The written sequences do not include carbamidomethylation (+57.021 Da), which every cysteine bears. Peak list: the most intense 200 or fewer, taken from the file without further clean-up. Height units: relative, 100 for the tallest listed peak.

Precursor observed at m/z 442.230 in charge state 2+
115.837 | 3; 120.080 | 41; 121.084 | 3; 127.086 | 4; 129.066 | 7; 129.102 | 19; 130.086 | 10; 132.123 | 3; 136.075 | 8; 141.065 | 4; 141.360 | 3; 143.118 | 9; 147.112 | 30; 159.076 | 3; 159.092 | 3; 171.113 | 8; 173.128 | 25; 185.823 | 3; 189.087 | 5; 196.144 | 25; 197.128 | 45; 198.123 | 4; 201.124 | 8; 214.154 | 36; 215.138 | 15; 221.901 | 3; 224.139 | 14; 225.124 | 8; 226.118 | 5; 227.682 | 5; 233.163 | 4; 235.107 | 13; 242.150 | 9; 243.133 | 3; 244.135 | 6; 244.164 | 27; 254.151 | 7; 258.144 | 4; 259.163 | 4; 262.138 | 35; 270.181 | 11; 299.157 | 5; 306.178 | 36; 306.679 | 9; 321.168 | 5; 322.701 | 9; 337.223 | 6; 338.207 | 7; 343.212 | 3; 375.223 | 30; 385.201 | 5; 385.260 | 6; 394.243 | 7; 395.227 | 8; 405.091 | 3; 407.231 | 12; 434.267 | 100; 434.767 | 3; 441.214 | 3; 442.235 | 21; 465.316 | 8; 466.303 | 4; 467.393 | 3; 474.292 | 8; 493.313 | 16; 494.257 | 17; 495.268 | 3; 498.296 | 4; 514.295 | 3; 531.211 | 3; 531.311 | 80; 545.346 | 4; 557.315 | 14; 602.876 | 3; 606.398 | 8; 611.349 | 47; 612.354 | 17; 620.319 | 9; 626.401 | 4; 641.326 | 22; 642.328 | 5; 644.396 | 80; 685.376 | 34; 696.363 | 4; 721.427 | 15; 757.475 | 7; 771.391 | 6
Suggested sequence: ELFSYPK
Chance of being right: 0.95
Molecular formula: C43H62N8O12; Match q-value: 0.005; Source protein: Protein mono-ADP-ribosyltransferase PARP4 (PARP4, Q9UKK3); Protein positions: 923-929; Neutral mass: 882.445 Da
Peak annotations: 120.080 = F immonium; 121.084 = F immonium isotope; 129.102 = y_1-H2O+; 130.086 = y_1-NH3+; 136.075 = Y immonium; 147.112 = y_1+; 215.138 = a_2+; 225.124 = b_2-H2O+; 243.133 = b_2+; 244.164 = y_2+; 321.168 = y_5++; 407.231 = y_3+; 494.257 = y_4+; 641.326 = y_5+; 642.328 = y_5+ isotope

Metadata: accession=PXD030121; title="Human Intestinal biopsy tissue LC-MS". Sample source (organism): Homo sapiens. Sample details: material: colon biopsy tissue; clinical group: severe ulcerative colitis; treatment: none (no infliximab history). Peptides were generated by digestion with trypsin. Which instrument and fragmentation? Orbitrap Exploris 480 and HCD.